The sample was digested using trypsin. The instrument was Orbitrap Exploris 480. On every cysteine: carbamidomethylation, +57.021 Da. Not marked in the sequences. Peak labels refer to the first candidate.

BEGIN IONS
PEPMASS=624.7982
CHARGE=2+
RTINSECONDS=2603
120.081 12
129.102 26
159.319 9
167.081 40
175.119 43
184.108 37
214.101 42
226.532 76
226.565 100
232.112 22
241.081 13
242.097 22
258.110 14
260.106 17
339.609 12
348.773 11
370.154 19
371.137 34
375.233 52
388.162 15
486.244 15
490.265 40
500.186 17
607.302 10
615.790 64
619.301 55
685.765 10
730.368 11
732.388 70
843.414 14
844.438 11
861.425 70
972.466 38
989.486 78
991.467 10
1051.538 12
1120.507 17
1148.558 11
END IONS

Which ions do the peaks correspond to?
175.119 (y1) | 375.233 (y3) | 490.265 (y4) | 619.301 (y5) | 732.388 (y6) | 861.425 (y7) | 989.486 (y8) | 260.106 (b2) | 388.162 (b3) | 843.414 (y7-H2O) | 972.466 (y8-NH3) | 486.244 (y8-H2O²⁺) | 242.097 (b2-H2O) | 370.154 (b3-H2O) | 371.137 (b3-NH3) | 500.186 (b4-NH3) | 232.112 (a2) | 615.790 (parent-H2O²⁺)

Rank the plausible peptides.
#1 QMQELEDSLR | secure

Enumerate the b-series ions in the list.
b2 and b3.

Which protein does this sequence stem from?
Cytoskeleton assembly control protein (DAEQUDRAFT_16941, A0A165UJH6, Daedalea quercina), residues 570 to 579; the same sequence is also encoded elsewhere (other genes: 1).

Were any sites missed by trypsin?
No.